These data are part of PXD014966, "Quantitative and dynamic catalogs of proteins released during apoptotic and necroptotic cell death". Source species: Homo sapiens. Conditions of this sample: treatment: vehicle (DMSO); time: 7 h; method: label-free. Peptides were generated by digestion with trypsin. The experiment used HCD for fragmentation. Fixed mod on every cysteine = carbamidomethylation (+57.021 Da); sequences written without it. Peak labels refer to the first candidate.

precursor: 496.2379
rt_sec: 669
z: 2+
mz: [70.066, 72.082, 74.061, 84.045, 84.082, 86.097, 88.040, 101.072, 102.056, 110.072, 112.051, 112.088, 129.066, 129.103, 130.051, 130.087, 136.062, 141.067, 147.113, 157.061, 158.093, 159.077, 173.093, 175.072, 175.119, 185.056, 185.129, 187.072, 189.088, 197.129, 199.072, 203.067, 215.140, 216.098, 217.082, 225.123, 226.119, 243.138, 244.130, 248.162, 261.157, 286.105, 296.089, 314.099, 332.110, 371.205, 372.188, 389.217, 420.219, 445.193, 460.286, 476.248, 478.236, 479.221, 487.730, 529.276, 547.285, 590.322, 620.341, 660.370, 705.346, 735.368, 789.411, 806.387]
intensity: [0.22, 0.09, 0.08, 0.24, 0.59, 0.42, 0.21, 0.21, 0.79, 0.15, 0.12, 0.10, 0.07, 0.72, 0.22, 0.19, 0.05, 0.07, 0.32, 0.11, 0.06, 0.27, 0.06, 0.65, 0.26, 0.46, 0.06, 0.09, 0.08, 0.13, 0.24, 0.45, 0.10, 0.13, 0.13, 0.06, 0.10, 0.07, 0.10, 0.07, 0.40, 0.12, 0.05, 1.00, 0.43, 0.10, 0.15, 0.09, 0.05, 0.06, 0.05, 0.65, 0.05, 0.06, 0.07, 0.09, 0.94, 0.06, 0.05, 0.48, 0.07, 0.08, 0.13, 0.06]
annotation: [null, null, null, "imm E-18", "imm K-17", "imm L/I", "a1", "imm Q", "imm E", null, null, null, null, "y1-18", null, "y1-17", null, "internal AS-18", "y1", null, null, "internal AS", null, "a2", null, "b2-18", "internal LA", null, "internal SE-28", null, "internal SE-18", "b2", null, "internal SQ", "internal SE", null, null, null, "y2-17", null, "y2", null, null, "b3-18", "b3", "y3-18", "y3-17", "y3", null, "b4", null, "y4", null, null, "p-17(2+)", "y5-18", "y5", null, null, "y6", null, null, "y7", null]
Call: DSELASQNK (prob. 99%)
Error: -0.6 ppm; Matched intensity: 79%; Organism: Homo sapiens; Observed mass: 990.461 Da; Order not fixed by the main ion series: D1-S2